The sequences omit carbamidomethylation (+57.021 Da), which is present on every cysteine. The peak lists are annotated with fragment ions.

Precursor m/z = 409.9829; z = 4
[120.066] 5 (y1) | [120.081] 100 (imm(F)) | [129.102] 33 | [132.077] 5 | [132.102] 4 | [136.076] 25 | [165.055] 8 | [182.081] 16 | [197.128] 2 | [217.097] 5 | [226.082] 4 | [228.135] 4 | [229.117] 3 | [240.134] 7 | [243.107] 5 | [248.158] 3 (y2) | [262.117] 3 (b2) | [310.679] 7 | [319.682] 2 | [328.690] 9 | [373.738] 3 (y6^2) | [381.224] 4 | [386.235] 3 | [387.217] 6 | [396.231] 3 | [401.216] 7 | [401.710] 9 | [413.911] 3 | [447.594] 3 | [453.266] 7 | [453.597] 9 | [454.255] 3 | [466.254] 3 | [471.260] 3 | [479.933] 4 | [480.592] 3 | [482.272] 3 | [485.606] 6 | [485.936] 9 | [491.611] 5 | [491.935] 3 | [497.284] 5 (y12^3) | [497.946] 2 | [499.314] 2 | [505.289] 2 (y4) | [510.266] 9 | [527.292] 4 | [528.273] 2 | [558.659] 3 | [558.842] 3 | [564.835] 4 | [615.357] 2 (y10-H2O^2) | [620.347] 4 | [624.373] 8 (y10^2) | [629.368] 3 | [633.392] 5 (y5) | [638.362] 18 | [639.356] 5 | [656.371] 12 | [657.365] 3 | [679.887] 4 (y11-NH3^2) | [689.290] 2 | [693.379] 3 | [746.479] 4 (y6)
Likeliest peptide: FNQMEKIIKEKKT
Posterior probability: 0.95
Mods: none | Molecular formula: C73H125N19O21S | Intensity explained: 32% | Bond coverage: 8 of 12 | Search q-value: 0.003 | Protein: Eukaryotic translation initiation factor 4 gamma 1 (EIF4G1, Q04637) | Cleavage: one end was not made by the enzyme

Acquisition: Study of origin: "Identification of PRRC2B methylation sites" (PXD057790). Organism(s): Homo sapiens. The sample: strain: HEK 293T; extract: chymotrypsin digest. The protease used was chymotrypsin. Acquired on Q Exactive with HCD.